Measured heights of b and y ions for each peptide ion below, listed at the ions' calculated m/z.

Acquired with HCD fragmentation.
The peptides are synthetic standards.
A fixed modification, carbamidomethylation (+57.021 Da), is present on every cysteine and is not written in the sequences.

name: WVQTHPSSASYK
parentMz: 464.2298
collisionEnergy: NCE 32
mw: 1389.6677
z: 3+
mass: [147.113, 199.108, 286.155, 310.176, 321.658, 370.185, 375.190, 397.208, 414.214, 438.714, 468.245, 489.238, 553.267, 555.277, 602.801, 642.309, 739.362, 749.373, 876.421, 977.469, 1105.527]
ab: [23, 2, 6, 12, 1, 34, 1, 10, 1, 18, 5, 12, 9, 14, 37, 26, 100, 3, 11, 13, 1]
annotation: ["y(1)", "y(3)(2+)", "b(2)", "y(2)", "y(6)(2+)", "y(7)(2+)", "b(6)(2+)", "y(3)", "b(3)", "y(8)(2+)", "y(4)", "y(9)(2+)", "y(10)(2+)", "y(5)", "y(11)(2+)", "y(6)", "y(7)", "b(6)", "y(8)", "y(9)", "y(10)"]

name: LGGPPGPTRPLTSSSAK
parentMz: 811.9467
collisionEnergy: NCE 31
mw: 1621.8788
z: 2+
mass: [147.113, 171.113, 218.150, 228.134, 305.182, 325.187, 392.214, 417.235, 422.240, 479.246, 580.294, 616.343, 649.857, 659.859, 698.383, 703.375, 726.894, 738.894, 755.405, 790.430, 833.463, 946.532, 1043.600, 1144.632, 1144.647, 1201.654, 1231.679, 1298.706, 1318.711, 1405.743, 1476.781]
ab: [49, 7, 54, 21, 31, 18, 25, 4, 7, 38, 19, 14, 20, 4, 100, 7, 85, 7, 53, 34, 20, 6, 15, 36, 36, 25, 14, 75, 14, 24, 27]
annotation: ["y(1)", "b(2)", "y(2)", "b(3)", "y(3)", "b(4)", "y(4)", "b(9)(2+)", "b(5)", "y(5)", "y(6)", "b(13)(2+)", "y(13)(2+)", "b(14)(2+)", "y(14)(2+)", "b(15)(2+)", "y(15)(2+)", "b(16)(2+)", "y(16)(2+)", "y(8)", "b(9)", "y(9)", "b(11)", "y(11)", "b(12)", "y(12)", "b(13)", "y(13)", "b(14)", "b(15)", "b(16)"]

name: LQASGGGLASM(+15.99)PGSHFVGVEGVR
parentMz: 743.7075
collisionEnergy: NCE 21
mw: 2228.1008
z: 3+
mass: [175.119, 242.150, 313.187, 331.209, 400.219, 457.241, 460.251, 514.262, 571.283, 616.341, 620.825, 684.367, 694.343, 715.410, 737.859, 755.405, 773.378, 829.920, 842.437, 858.430, 886.941, 915.452, 949.957, 958.968, 989.472, 994.486, 1240.643]
ab: [1, 63, 23, 2, 8, 3, 1, 4, 2, 4, 11, 5, 5, 3, 15, 4, 23, 6, 2, 9, 15, 29, 2, 39, 2, 100, 4]
annotation: ["y(1)", "b(2)", "b(3)", "y(3)", "b(4)", "b(5)", "y(4)", "b(6)", "b(7)", "y(6)", "y(12)(2+)", "b(8)", "y(13)(2+)", "y(7)", "y(14)(2+)", "b(9)", "y(15)(2+)", "y(16)(2+)", "b(10)", "y(17)(2+)", "y(18)(2+)", "y(19)(2+)", "b(20)(2+)", "y(20)(2+)", "b(11)", "y(21)(2+)", "y(12)"]

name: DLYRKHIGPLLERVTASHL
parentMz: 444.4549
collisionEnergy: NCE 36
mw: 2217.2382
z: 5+
mass: [132.102, 229.118, 269.161, 328.519, 342.529, 356.193, 360.870, 392.227, 407.222, 412.575, 456.749, 463.764, 492.275, 513.291, 528.278, 531.307, 540.801, 548.283, 569.833, 597.343, 618.359, 627.346, 646.870, 676.378, 813.437, 926.521, 983.542, 1025.574]
ab: [14, 13, 28, 3, 3, 9, 6, 10, 8, 5, 97, 4, 58, 100, 4, 4, 23, 4, 13, 24, 5, 4, 4, 3, 2, 2, 1, 1]
annotation: ["y(1)", "b(2)", "y(2)", "b(8)(3+)", "y(9)(3+)", "y(3)", "b(9)(3+)", "y(7)(2+)", "b(6)(2+)", "y(11)(3+)", "y(8)(2+)", "b(7)(2+)", "b(8)(2+)", "y(9)(2+)", "y(5)", "b(13)(3+)", "b(9)(2+)", "b(4)", "y(10)(2+)", "b(10)(2+)", "y(11)(2+)", "y(6)", "y(12)(2+)", "b(5)", "b(6)", "b(7)", "b(8)", "y(9)"]

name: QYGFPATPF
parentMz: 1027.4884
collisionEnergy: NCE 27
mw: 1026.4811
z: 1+
mass: [263.139, 292.129, 349.151, 364.187, 496.219, 532.277, 593.272, 664.309, 679.345, 736.366, 765.357, 862.409, 899.430]
ab: [70, 11, 22, 29, 36, 100, 6, 13, 8, 3, 43, 2, 2]
annotation: ["y(2)", "b(2)", "b(3)", "y(3)", "b(4)", "y(5)", "b(5)", "b(6)", "y(6)", "y(7)", "b(7)", "b(8)", "y(8)"]

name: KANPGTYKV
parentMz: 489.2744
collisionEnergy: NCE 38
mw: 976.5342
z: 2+
mass: [118.086, 246.181, 314.182, 409.245, 468.257, 567.314, 569.304, 664.366, 732.367, 849.446]
ab: [17, 76, 38, 18, 15, 21, 37, 100, 45, 16]
annotation: ["y(1)", "y(2)", "b(3)", "y(3)", "b(5)", "y(5)", "b(6)", "y(6)", "b(7)", "y(8)"]

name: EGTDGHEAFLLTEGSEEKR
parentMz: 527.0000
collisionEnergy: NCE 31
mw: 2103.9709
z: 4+
mass: [152.111, 175.119, 187.071, 288.119, 303.214, 312.486, 324.669, 350.180, 353.180, 417.701, 432.257, 468.225, 524.767, 561.299, 568.285, 581.309, 597.226, 606.627, 640.310, 648.331, 654.843, 659.317, 690.362, 705.353, 797.306, 834.395, 935.443, 944.374, 1048.527, 1057.458]
ab: [2, 19, 4, 3, 22, 2, 7, 3, 36, 38, 12, 100, 81, 11, 11, 28, 4, 13, 8, 20, 6, 8, 6, 95, 4, 66, 18, 8, 3, 8]
annotation: ["y(2)(2+)", "y(1)", "b(2)", "b(3)", "y(2)", "y(8)(3+)", "y(5)(2+)", "y(9)(3+)", "y(6)(2+)", "y(7)(2+)", "y(3)", "y(8)(2+)", "y(9)(2+)", "y(4)", "y(15)(3+)", "y(10)(2+)", "b(6)", "y(16)(3+)", "y(17)(3+)", "y(5)", "y(11)(2+)", "y(18)(3+)", "y(12)(2+)", "y(6)", "b(8)", "y(7)", "y(8)", "b(9)", "y(9)", "b(10)"]

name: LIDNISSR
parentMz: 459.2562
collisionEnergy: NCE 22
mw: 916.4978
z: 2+
mass: [175.119, 227.175, 262.151, 342.202, 346.172, 349.183, 402.714, 456.245, 462.267, 569.329, 576.310, 656.361, 691.337, 804.421]
ab: [1, 26, 2, 5, 1, 17, 4, 4, 5, 3, 10, 1, 100, 10]
annotation: ["y(1)", "b(2)", "y(2)", "b(3)", "y(6)(2+)", "y(3)", "y(7)(2+)", "b(4)", "y(4)", "b(5)", "y(5)", "b(6)", "y(6)", "y(7)"]

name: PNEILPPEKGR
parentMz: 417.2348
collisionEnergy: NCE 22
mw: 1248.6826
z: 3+
mass: [180.621, 212.103, 232.140, 293.669, 341.146, 342.195, 360.235, 398.737, 454.230, 455.279, 489.278, 519.801, 567.314, 576.822, 586.331, 664.366, 683.383, 796.468, 909.552]
ab: [1, 18, 3, 5, 18, 100, 7, 20, 28, 11, 9, 40, 35, 49, 52, 3, 39, 6, 1]
annotation: ["y(3)(2+)", "b(2)", "y(2)", "y(5)(2+)", "b(3)", "y(6)(2+)", "y(3)", "y(7)(2+)", "b(4)", "y(8)(2+)", "y(4)", "y(9)(2+)", "b(5)", "y(10)(2+)", "y(5)", "b(6)", "y(6)", "y(7)", "y(8)"]

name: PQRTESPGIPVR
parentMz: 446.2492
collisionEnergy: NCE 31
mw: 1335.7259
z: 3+
mass: [175.119, 186.124, 191.614, 226.119, 274.187, 306.659, 319.703, 350.175, 363.219, 371.240, 382.220, 398.701, 427.212, 478.264, 483.754, 484.324, 532.280, 541.346, 556.315, 612.310, 620.344, 638.398, 699.342, 725.430, 853.416, 966.500]
ab: [20, 19, 1, 4, 6, 10, 25, 18, 1, 100, 1, 3, 25, 6, 5, 11, 2, 52, 9, 11, 33, 25, 21, 5, 39, 3]
annotation: ["y(1)", "y(3)(2+)", "b(3)(2+)", "b(2)", "y(2)", "b(5)(2+)", "y(6)(2+)", "b(6)(2+)", "y(7)(2+)", "y(3)", "b(3)", "b(7)(2+)", "b(8)(2+)", "y(9)(2+)", "b(9)(2+)", "y(4)", "b(10)(2+)", "y(5)", "y(10)(2+)", "b(5)", "y(11)(2+)", "y(6)", "b(6)", "y(7)", "b(8)", "b(9)"]

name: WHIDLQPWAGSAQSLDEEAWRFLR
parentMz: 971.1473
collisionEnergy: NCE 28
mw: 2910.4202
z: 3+
mass: [175.119, 324.146, 437.230, 489.269, 552.257, 553.791, 665.341, 775.392, 793.399, 848.489, 882.937, 890.452, 918.455, 1011.495, 1060.021, 1106.574, 1124.051, 1180.593, 1221.601, 1238.106, 1239.085, 1294.648]
ab: [8, 100, 33, 2, 17, 11, 18, 4, 32, 3, 8, 2, 7, 5, 94, 10, 14, 23, 3, 26, 66, 37]
annotation: ["y(1)", "b(2)", "b(3)", "y(7)(2+)", "b(4)", "y(8)(2+)", "b(5)", "y(12)(2+)", "b(6)", "y(6)", "y(15)(2+)", "b(7)", "y(16)(2+)", "y(17)(2+)", "y(18)(2+)", "y(8)", "y(19)(2+)", "y(20)(2+)", "y(9)", "y(21)(2+)", "b(21)(2+)", "y(22)(2+)"]